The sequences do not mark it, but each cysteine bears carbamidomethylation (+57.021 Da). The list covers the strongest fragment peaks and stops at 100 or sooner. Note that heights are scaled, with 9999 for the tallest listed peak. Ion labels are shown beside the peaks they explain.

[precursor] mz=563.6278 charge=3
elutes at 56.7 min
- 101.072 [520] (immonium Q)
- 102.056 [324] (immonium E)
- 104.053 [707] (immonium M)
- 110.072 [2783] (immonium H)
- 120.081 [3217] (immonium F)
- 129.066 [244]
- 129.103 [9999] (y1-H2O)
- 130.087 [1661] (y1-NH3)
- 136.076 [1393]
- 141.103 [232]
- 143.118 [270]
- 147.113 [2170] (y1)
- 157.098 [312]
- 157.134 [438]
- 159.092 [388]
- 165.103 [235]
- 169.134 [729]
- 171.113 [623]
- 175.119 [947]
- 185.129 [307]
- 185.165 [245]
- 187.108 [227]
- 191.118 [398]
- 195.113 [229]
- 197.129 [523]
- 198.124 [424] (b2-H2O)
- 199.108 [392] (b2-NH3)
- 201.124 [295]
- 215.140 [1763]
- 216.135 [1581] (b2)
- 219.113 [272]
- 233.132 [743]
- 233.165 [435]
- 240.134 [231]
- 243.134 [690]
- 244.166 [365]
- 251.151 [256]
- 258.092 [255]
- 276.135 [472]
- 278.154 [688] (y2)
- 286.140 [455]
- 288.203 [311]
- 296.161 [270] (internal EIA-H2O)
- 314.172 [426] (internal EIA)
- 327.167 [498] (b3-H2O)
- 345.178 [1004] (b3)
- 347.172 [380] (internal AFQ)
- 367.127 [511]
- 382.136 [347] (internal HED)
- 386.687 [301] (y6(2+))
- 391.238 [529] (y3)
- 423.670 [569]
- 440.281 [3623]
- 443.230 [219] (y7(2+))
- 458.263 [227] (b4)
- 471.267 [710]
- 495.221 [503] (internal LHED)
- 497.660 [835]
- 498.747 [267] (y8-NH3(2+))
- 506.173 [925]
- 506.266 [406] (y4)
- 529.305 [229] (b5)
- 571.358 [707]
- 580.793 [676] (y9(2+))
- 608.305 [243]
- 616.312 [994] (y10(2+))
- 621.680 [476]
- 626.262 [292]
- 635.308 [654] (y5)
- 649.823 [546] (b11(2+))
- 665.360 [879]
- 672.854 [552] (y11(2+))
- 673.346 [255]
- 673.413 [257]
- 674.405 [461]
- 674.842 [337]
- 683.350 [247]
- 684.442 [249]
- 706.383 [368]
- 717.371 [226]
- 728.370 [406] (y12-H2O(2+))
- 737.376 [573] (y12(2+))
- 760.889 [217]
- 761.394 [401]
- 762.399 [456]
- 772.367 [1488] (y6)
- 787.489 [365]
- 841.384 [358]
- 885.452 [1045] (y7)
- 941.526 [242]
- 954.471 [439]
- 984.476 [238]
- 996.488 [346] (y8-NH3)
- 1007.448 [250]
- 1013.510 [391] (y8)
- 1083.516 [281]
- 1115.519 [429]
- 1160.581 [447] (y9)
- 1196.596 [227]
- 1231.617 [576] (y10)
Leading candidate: SKEIAFQLHEDLMK, confident, 99%
Molecular formula: C75H121N19O23S | Mass error: +0.7 ppm | Matched intensity: 56% | Backbone bonds with an ion: 12 of 13 | Source protein: SLIT-ROBO Rho GTPase-activating protein 1 (SRGAP1, Q7Z6B7)

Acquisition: In terms of species, the sample is from Homo sapiens. Enzyme used for proteolysis: trypsin. The technique used to fragment the peptides was HCD.